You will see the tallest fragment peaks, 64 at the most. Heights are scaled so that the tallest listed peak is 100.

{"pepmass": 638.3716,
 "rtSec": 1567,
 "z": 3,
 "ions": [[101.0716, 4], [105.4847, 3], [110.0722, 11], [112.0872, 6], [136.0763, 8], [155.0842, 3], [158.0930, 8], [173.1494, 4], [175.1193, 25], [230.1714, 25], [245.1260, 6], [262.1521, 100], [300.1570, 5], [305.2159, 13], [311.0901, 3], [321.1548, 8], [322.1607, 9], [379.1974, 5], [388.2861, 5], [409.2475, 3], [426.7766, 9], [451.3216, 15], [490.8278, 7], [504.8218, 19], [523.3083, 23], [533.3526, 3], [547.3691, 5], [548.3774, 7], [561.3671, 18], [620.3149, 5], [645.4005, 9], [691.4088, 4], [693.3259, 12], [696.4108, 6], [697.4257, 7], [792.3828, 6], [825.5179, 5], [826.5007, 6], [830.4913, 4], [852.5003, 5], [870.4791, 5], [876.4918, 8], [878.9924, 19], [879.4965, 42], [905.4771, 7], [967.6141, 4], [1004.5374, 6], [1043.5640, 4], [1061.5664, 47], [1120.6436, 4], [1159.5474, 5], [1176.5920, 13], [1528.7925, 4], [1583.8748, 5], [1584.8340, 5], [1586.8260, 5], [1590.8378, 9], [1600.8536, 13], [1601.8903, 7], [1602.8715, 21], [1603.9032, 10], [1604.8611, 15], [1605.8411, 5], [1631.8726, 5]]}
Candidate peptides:
* (tmtpro)-K(tmtpro)DGVLVSTQDSR (99%)
Modifications: a TMTpro tag on the N-terminus and a TMTpro tag on K1
Molecular formula: C69[13C]14H143N19[15N]4O27
Theoretical neutral mass: 1912.0875 Da
Precursor error: +2.9 ppm
Matched intensity: 45%
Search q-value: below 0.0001
Source protein: Roundabout homolog 1 (Robo1, O89026)
Position in protein: 451-462
Species: Mus musculus
Measured neutral mass: 1912.093 Da
What each peak is: Q immonium = 101.0716; R-NH3 immonium = 112.0872; y1-NH3 = 158.0930; y1 = 175.1193; y2-NH3 = 245.1260; y2 = 262.1521; intact tag = 305.2159; b2^2 = 426.7766; b4^2 = 504.8218; b5^2 = 561.3671; b7-H2O^2 = 645.4005; y6 = 693.3259; y7 = 792.3828; y8 = 905.4771; y9 = 1004.5374; y10-H2O = 1043.5640; y10 = 1061.5664; y11-NH3 = 1159.5474; y11 = 1176.5920

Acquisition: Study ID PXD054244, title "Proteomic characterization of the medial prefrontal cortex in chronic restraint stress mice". Sampled organism(s): Mus musculus. Recorded for this sample: material: medial prefrontal cortex. The peptides result from digestion with trypsin. Source instrument: Orbitrap Fusion Lumos.